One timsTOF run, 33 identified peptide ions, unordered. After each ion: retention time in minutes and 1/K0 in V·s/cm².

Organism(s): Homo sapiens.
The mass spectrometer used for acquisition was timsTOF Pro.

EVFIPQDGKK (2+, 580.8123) RT 27.2 min; 1/K0 = 0.900
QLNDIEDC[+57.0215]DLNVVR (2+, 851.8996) RT 57.6 min; 1/K0 = 1.084
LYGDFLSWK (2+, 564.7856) RT 73.7 min; 1/K0 = 0.901
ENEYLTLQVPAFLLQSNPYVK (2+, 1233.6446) RT 103.3 min; 1/K0 = 1.341
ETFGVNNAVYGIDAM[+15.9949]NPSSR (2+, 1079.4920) RT 60.2 min; 1/K0 = 1.204
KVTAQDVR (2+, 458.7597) RT 1.0 min; 1/K0 = 0.805
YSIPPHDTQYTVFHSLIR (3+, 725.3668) RT 61.9 min; 1/K0 = 0.967
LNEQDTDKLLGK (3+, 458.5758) RT 37.0 min; 1/K0 = 0.764
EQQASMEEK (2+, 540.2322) RT 6.1 min; 1/K0 = 0.842
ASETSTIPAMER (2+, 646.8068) RT 35.6 min; 1/K0 = 0.935
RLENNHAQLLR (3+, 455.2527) RT 20.1 min; 1/K0 = 0.815
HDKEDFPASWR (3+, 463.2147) RT 32.7 min; 1/K0 = 0.763
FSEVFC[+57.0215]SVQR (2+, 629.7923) RT 46.1 min; 1/K0 = 0.915
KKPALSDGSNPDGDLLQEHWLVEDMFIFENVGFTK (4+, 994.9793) RT 101.9 min; 1/K0 = 1.009
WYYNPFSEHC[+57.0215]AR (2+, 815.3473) RT 53.1 min; 1/K0 = 1.073
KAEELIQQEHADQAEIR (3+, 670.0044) RT 33.4 min; 1/K0 = 0.932
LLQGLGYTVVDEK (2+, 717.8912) RT 60.6 min; 1/K0 = 1.027
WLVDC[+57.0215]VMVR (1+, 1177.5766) RT 63.2 min; 1/K0 = 0.825
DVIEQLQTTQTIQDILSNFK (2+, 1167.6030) RT 106.9 min; 1/K0 = 1.312
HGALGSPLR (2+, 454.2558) RT 21.7 min; 1/K0 = 0.813
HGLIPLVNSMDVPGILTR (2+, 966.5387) RT 88.1 min; 1/K0 = 1.177
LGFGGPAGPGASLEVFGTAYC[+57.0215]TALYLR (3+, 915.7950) RT 103.5 min; 1/K0 = 1.132
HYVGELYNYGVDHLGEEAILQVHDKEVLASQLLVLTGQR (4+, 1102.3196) RT 98.0 min; 1/K0 = 1.262
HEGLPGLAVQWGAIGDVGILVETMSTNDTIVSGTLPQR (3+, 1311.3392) RT 109.0 min; 1/K0 = 1.198
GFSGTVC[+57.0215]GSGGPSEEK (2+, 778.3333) RT 29.4 min; 1/K0 = 0.992
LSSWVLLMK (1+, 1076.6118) RT 73.6 min; 1/K0 = 1.096
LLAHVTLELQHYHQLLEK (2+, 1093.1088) RT 59.8 min; 1/K0 = 1.356
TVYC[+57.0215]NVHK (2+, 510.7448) RT 9.5 min; 1/K0 = 0.852
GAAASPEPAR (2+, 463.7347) RT 11.8 min; 1/K0 = 0.779
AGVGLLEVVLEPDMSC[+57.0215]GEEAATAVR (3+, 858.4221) RT 96.1 min; 1/K0 = 1.081
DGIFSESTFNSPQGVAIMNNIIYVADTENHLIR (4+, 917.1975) RT 107.2 min; 1/K0 = 1.102
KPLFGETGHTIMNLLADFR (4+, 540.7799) RT 89.2 min; 1/K0 = 0.840
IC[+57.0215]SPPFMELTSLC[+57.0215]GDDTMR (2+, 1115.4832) RT 86.7 min; 1/K0 = 1.236